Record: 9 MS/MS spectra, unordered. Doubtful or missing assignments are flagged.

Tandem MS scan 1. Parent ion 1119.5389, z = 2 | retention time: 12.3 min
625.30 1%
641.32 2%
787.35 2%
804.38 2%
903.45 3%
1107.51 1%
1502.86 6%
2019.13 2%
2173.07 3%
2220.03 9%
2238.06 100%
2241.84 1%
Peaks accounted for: 641.32: b7 | 787.35: b8-NH3 | 804.38: b8 | 903.45: b9 | 1107.51: y10 | 2238.06: p
Putative peptide: QGPTSVAYVEVNNN[Deamidated]SM[Oxidation]LNVGK [0.15] / QGPTSVAYVEVNN[Deamidated]NSM[Oxidation]LNVGK [0.15] / QGPTSVAYVEVN[Deamidated]NNSM[Oxidation]LNVGK [0.15] / QGPTSVAYVEVNNNSM[Oxidation]LN[Deamidated]VGK [0.15]
These differ only in where the modification sits.
Observed mass: 2237.063 Da

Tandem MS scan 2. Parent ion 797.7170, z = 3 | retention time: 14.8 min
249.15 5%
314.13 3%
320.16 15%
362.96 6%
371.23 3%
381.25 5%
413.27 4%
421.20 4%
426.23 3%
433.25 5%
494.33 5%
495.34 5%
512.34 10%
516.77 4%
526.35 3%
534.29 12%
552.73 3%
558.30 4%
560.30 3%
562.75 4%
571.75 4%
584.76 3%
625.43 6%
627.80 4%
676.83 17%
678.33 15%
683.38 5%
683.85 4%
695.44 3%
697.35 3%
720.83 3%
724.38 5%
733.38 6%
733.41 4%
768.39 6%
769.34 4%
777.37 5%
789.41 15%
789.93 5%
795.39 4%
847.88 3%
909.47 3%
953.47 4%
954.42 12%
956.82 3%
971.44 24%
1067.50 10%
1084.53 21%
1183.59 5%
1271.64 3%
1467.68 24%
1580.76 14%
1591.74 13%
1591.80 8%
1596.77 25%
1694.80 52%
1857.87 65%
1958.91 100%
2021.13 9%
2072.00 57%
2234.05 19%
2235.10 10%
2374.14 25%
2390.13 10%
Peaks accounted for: 320.16: b3 | 433.25: b4 | 534.29: b5 | 676.83: y13++ | 697.35: b6 | 795.39: y7 | 847.88: b16-NH3++ | 971.44: y18-NH3++ | 1467.68: y14 | 1580.76: y15 | 1596.77: b15 | 1694.80: y16 | 1857.87: y17 | 1958.91: y18 | 2072.00: y19
Putative peptide: GVYLTYNLDGGDRTADVSAFTR [0.90]
Calculated monoisotopic mass: 2390.1503 Da; Share of listed intensity explained: 56%; Backbone bonds with an ion: 8 of 21; Observed mass: 2390.129 Da; Cleavage: one end was not made by the enzyme; Residues whose order the peaks leave open: G1-Y3, G10-A15, D16-R22

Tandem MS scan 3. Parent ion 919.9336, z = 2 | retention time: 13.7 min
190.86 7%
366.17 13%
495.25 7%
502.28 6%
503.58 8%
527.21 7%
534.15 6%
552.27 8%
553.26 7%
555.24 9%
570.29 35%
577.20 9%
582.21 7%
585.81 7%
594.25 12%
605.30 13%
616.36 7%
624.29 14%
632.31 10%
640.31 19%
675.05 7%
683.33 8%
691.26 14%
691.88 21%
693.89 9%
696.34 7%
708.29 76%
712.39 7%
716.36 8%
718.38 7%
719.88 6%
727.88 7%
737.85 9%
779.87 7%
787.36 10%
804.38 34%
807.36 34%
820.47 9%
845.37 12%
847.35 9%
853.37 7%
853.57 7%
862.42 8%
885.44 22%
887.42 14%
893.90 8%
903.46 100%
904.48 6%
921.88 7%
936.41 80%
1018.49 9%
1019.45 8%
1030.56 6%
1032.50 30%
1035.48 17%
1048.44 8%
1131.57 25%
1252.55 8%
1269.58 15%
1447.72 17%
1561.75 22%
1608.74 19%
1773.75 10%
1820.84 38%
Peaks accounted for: 366.17: y3 | 552.27: b6-H2O | 553.26: b6-NH3 | 570.29: b6 | 594.25: y5 | 624.29: b7-NH3 | 691.26: y6-NH3 | 708.29: y6 | 787.36: b8-NH3 | 804.38: b8 | 807.36: y7 | 885.44: b9-H2O | 903.46: b9 | 936.41: y8 | 1032.50: b10 | 1035.48: y9 | 1131.57: b11 | 1252.55: y11-NH3 | 1269.58: y11
Putative peptide: QGPTSVAYVEVNNNSM[Oxidation]L [0.90]
Calculated monoisotopic mass: 1837.8516 Da; Share of listed intensity explained: 55%; Backbone bonds with an ion: 7 of 16; Observed mass: 1837.853 Da; Cleavage: one end was not made by the enzyme; Residues whose order the peaks leave open: Q1-V6, A7-Y8, S15-L17

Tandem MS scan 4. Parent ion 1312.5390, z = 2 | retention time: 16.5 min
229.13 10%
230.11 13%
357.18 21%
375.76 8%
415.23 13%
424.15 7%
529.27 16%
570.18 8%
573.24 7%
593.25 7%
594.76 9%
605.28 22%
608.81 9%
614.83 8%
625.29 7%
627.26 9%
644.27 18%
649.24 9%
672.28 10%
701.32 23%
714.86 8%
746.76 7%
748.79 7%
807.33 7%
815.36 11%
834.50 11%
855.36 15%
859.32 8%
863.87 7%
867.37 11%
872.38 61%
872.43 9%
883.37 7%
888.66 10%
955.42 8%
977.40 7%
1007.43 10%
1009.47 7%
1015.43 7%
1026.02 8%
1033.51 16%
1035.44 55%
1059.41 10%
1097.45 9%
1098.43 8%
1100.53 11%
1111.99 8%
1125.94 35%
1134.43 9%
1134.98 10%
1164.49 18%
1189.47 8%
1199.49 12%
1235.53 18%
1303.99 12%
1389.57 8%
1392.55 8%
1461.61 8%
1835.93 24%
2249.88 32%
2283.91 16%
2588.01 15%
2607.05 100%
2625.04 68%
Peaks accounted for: 230.11: y2 | 605.28: b6 | 701.32: y7 | 815.36: y8 | 855.36: y9-NH3 | 872.38: y9 | 1035.44: y10 | 1097.45: b10 | 1164.49: y11 | 1235.53: y12 | 1389.57: b12 | 2249.88: b21-NH3
Putative peptide: YGLDGVDFDDEYAEYGNNGTAQPN [0.90]
Calculated monoisotopic mass: 2623.0623 Da; Share of listed intensity explained: 29%; Backbone bonds with an ion: 9 of 23; Observed mass: 2623.063 Da; Cleavage: one end was not made by the enzyme; Residues whose order the peaks leave open: Y1-V6, D7-D10, E11-Y12, N18-Q22, P23-N24

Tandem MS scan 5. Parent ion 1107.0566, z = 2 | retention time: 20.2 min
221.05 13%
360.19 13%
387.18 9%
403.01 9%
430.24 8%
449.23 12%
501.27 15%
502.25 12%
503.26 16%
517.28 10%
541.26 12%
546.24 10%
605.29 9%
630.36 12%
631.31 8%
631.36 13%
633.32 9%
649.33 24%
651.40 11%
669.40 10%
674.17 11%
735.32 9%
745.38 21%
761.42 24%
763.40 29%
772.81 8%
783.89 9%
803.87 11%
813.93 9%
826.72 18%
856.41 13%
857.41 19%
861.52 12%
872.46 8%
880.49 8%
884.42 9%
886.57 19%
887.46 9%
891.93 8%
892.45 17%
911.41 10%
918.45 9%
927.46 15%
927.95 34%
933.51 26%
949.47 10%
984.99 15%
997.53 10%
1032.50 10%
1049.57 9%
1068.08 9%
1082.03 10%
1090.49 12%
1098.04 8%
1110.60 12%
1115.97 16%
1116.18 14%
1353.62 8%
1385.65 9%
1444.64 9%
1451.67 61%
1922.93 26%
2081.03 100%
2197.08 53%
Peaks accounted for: 360.19: y3 | 449.23: b4 | 502.25: y5 | 546.24: b5-H2O | 649.33: y6 | 735.32: b8 | 745.38: y7-NH3 | 1098.04: p-H2O++ | 1451.67: b15 | 2081.03: b21
Putative peptide: YTLADGGGNAFDVAVIFAANIN [0.90]
Calculated monoisotopic mass: 2212.0800 Da; Share of listed intensity explained: 27%; Backbone bonds with an ion: 7 of 21; Observed mass: 2212.099 Da; Cleavage: one end was not made by the enzyme; Residues whose order the peaks leave open: Y1-A4, D5-G8, N9-V15, N20-I21

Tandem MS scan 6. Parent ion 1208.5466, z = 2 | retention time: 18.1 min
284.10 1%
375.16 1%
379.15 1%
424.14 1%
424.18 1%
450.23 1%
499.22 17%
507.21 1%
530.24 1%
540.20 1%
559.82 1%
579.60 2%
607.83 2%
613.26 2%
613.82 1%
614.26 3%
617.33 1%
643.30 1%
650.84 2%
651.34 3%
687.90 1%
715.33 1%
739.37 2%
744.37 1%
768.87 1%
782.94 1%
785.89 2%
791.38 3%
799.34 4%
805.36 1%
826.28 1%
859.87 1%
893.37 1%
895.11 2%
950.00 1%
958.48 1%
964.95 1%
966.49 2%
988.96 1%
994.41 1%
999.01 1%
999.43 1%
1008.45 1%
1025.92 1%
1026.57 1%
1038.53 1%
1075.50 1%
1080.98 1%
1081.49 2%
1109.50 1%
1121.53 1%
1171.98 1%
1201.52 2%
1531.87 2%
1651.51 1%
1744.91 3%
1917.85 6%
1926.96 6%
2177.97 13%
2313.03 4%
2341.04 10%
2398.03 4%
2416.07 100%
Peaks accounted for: 499.22: y4 | 613.26: y5 | 791.38: b8 | 799.34: y6 | 999.43: b18-NH3++ | 1080.98: b19-NH3++ | 1121.53: b11 | 1917.85: b17 | 2177.97: b19 | 2313.03: a20 | 2341.04: b20 | 2416.07: p
Putative peptide: LSYGGVDVSDKFDYAWNPYYG [0.90]
Calculated monoisotopic mass: 2415.0695 Da; Share of listed intensity explained: 67%; Backbone bonds with an ion: 7 of 20; Observed mass: 2415.079 Da; Cleavage: one end was not made by the enzyme; Residues whose order the peaks leave open: L1-V8, S9-K11, F12-A15, P18-Y19

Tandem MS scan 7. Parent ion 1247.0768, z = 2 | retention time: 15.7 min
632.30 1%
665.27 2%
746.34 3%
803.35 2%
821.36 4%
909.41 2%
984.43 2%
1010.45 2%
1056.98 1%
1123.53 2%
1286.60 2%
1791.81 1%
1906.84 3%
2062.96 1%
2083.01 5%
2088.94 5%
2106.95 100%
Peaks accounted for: 665.27: b6 | 803.35: b8-H2O | 821.36: b8 | 984.43: b9 | 2088.94: b19
Putative peptide: TVDEGYGVYLTYNLDGGDRTADV [0.60]
Observed mass: 2492.139 Da

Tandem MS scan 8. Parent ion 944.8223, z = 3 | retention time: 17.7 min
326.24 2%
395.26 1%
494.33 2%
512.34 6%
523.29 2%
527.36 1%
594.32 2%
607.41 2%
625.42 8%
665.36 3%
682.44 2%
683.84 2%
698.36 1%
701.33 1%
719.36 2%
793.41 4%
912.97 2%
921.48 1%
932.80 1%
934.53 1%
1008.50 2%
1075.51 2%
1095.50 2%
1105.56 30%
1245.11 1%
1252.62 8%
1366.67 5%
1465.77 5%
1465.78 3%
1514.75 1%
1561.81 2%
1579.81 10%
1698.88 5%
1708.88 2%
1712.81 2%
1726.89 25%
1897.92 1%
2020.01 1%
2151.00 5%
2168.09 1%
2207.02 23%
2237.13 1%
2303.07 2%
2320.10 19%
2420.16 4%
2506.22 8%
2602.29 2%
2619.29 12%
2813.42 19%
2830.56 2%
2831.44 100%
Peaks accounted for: 395.26: b4-H2O | 494.33: b5-H2O | 512.34: b5 | 523.29: y5 | 594.32: y6 | 607.41: b6-H2O | 625.42: b6 | 665.36: y7 | 682.44: b7 | 683.84: y13++ | 719.36: y14++ | 793.41: y8 | 921.48: y9 | 934.53: b9 | 1008.50: y10 | 1075.51: y21++ | 1095.50: y22-NH3++ | 1105.56: y11 | 1245.11: y25-NH3++ | 1252.62: y12 | 1366.67: y13 | 1465.78: b15 | 1561.81: b16-H2O | 1579.81: b16 | 1698.88: a17 | 1708.88: b17-H2O | 1712.81: y17 | 1726.89: b17 | 1897.92: y19 | 2207.02: y22 | 2303.07: y23-NH3 | 2320.10: y23 | 2506.22: y25 | 2602.29: y26-NH3 | 2619.29: y26 | 2831.44: p
Putative peptide: VLLSVLGN[Deamidated]HQGAGFANFPSQQAASAFAK at M+1 [0.90]
Calculated monoisotopic mass: 2830.4402 Da; Share of listed intensity explained: 87%; Backbone bonds with an ion: 17 of 27; Observed mass: 2831.445 Da (M+1 peak); Residues whose order the peaks leave open: V1-L2, S4-V5, N8-H9, Q10-G11, A12-F14, S24-K28

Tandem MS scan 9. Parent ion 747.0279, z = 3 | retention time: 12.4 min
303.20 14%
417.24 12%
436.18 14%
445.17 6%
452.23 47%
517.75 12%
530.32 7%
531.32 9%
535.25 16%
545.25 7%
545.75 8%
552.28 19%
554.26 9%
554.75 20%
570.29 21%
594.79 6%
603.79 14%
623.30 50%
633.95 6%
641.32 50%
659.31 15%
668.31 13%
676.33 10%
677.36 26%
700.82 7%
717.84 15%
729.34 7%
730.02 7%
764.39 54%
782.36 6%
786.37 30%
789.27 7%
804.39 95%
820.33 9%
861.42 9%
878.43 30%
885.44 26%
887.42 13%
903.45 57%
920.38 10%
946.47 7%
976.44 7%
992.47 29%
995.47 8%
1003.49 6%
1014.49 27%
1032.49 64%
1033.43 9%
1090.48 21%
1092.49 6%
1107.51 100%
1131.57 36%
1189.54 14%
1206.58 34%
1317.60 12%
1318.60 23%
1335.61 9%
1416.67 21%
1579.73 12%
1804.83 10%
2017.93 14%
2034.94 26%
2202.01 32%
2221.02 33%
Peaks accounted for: 303.20: y3 | 417.24: y4 | 530.32: y5 | 545.25: y10-H2O++ | 545.75: y10-NH3++ | 552.28: b6-H2O | 554.26: y10++ | 570.29: b6 | 594.79: y11-H2O++ | 603.79: y11++ | 641.32: b7 | 659.31: y12-H2O++ | 668.31: y12++ | 677.36: y6 | 717.84: y13++ | 764.39: y7 | 786.37: b8-H2O | 804.39: b8 | 861.42: y8-NH3 | 878.43: y8 | 885.44: b9-H2O | 903.45: b9 | 976.44: y9-NH3 | 1014.49: b10-H2O | 1032.49: b10 | 1090.48: y10-NH3 | 1107.51: y10 | 1131.57: b11 | 1189.54: y11-NH3 | 1206.58: y11 | 1317.60: y12-H2O | 1318.60: y12-NH3 | 1335.61: y12 | 1416.67: y13-H2O | 1579.73: y14-H2O | 2017.93: b19-NH3 | 2034.94: b19
Putative peptide: QGPTSVAYVEVNN[Deamidated]NSM[Oxidation]LNVGK at M+1 [0.85]
Calculated monoisotopic mass: 2237.0634 Da; Share of listed intensity explained: 71%; Backbone bonds with an ion: 13 of 20; Observed mass: 2238.062 Da (M+1 peak); Residues whose order the peaks leave open: Q1-V6, N12-N13, G20-K21

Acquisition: Digestion of the proteins employed trypsin. For these measurements the instrument was timsTOF Pro and fragmentation was done by CID.